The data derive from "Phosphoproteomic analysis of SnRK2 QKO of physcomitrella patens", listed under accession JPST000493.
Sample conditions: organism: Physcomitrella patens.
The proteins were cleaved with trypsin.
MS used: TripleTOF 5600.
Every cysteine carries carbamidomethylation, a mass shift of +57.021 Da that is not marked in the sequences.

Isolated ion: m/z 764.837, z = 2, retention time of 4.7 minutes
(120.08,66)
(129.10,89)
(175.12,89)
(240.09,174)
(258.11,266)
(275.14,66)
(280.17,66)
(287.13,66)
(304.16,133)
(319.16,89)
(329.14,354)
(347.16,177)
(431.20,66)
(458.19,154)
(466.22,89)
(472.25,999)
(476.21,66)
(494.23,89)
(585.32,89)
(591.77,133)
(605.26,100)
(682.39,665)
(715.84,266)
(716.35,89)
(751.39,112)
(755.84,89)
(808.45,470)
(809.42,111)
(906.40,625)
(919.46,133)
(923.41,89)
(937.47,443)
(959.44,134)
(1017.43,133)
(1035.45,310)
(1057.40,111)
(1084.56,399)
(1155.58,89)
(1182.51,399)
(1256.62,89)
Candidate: SSTAFEGS(ph)PLPAER (almost certain)
Mods: phosphorylation on S8
Explained intensity: 84%
Order not fixed by the main ion series: S1-A4, G7-S8, P9-L10, P11-A12
Fragment annotation:
y4+	472.25
y6+	682.39
y8+	906.40
y8-H3PO4+	808.45
y9-H3PO4+	937.47
y10-H3PO4+	1084.56
y10+	1182.51
b4-H2O+	329.14
y9+	1035.45
b3-H2O+	258.11
precursor-H3PO4++	715.84
b4+	347.16
b10-H3PO4+	959.44
y2+	304.16
y10++	591.77
y9-H2O+	1017.43
b10+	1057.40
b6-H2O+	605.26
y1+	175.12
a4+	319.16
b5+	494.23
precursor-H2O++	755.84
y11-H3PO4+	1155.58
y12-H3PO4+	1256.62
immonium F	120.08
y2-NH3+	287.13
b5-H2O+	476.21